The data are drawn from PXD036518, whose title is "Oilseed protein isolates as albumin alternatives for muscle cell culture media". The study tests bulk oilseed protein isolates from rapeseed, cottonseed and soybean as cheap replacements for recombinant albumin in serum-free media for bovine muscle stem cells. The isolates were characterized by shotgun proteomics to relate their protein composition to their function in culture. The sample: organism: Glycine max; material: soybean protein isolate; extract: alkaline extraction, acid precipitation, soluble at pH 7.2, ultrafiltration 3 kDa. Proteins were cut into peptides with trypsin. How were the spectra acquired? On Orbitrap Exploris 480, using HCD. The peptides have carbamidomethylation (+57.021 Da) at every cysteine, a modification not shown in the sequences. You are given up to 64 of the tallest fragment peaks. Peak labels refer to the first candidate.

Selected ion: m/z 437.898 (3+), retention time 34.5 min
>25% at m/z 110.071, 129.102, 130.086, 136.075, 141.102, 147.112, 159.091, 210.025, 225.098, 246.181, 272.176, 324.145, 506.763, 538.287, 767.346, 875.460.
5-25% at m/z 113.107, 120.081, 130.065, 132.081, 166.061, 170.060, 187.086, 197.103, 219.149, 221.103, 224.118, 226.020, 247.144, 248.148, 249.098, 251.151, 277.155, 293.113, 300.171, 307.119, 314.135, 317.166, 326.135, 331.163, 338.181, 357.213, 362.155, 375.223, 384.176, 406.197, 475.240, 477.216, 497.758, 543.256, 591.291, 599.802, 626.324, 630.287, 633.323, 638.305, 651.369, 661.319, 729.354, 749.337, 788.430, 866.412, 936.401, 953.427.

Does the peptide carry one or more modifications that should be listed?
No, none.

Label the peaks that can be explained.
110.071: imm H, 129.102: y_1-H2O, 130.086: y_1-NH3, 136.075: imm Y, 147.112: y_1, 159.091: imm W, 197.103: internal-HS-CO, 225.098: internal-HS, 246.181: y_2, 251.151: internal-HL, 272.176: a_2, 277.155: internal-LY, 293.113: internal-YE, 300.171: b_2, 324.145: internal-WH, 331.163: b_5^2, 338.181: internal-SHL, 357.213: y_3-H2O, 362.155: internal-HSH, 375.223: y_3, 406.197: internal-LYE, 475.240: internal-HSHL, 497.758: y_8-H2O^2, 506.763: y_8^2, 538.287: y_4, 543.256: internal-HLYE, 591.291: y_9-NH3^2, 599.802: y_9^2, 633.323: a_5, 651.369: y_5, 661.319: b_5, 788.430: y_6, 875.460: y_7

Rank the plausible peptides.
LWHSHLYEVK
How sure: firm, 99%

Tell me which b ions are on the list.
b2 and b5.